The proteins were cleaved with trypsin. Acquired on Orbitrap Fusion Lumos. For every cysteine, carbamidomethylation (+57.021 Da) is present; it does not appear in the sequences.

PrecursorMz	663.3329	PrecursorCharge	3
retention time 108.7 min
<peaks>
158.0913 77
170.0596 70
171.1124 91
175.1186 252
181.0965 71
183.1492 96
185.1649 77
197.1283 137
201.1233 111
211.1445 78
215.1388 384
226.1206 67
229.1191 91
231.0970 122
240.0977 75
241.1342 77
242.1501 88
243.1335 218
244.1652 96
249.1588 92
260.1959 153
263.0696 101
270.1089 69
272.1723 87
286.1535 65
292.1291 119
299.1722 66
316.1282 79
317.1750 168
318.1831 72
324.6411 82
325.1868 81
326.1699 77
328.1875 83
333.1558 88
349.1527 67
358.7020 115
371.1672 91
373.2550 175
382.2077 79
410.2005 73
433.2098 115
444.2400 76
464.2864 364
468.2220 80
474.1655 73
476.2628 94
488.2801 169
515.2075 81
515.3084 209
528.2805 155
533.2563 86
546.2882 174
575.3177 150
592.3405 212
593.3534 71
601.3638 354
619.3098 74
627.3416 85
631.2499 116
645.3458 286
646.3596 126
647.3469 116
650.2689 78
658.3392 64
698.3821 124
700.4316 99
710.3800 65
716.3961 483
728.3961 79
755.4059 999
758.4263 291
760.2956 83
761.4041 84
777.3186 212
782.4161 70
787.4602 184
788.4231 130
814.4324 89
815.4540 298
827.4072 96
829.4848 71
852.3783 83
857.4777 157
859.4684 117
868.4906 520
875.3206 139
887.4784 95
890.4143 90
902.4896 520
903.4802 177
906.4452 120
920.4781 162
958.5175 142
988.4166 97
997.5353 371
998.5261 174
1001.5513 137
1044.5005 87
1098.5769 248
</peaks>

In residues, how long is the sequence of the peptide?
It contains 16 residues.

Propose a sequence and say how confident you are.
1. WVDM(+15.99)TQLTEIYQGFIK, confident

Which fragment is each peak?
260.20,y2
464.29,y4
592.34,y5
755.41,y6
868.49,y7
997.54,y8
1098.58,y9
286.15,b2
777.32,b6
890.41,b7
575.32,y5-NH3
631.25,b5-H2O
760.30,b6-NH3
333.16,int QGF
444.24,int TQLT

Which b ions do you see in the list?
b2, b6 and b7.

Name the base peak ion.
mz=755.4059; ion=y6; description=the last 6 residues (YQGFIK), charge 1+